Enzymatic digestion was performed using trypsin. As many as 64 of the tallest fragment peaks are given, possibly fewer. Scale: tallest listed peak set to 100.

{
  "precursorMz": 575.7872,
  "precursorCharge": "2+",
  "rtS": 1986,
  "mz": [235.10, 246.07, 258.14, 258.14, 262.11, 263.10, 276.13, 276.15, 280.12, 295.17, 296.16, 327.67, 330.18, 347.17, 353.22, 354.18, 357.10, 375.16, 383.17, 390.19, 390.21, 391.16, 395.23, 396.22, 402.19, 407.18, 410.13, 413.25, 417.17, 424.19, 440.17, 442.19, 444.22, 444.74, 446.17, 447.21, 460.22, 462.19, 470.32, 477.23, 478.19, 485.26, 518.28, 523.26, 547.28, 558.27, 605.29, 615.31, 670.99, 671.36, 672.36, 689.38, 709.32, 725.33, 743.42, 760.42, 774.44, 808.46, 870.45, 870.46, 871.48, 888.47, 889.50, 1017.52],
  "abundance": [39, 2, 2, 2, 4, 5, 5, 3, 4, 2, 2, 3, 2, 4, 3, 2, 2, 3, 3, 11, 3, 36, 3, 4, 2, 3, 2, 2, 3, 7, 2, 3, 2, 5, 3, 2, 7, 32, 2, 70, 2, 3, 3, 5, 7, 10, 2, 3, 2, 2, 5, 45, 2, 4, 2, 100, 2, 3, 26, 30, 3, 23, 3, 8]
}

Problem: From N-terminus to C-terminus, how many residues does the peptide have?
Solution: Length: 10 residues.

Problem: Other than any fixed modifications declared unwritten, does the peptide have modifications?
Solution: No modification to report.

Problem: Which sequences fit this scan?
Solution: DFQALVSNEK (0.99)

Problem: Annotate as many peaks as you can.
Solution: a2 235.10, y2-H2O 258.14, b2 263.10, y2 276.15, internal FQA 347.17, y3 390.19, b3 391.16, y8 2+ 444.74, b4 462.19, y4 477.23, y9 2+ 518.28, b5-NH3 558.27, y6-H2O 671.36, y6-NH3 672.36, y6 689.38, y7 760.42, y8-H2O 870.46, y8 888.47, y9-H2O 1017.52

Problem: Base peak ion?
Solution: m/z 760.42 corresponds to y7, i.e. the last 7 residues (ALVSNEK), charge 1+.

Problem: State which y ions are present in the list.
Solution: y2, y3, y4, y6, y7, y8 and y9.

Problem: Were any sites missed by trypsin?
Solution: Count: 0.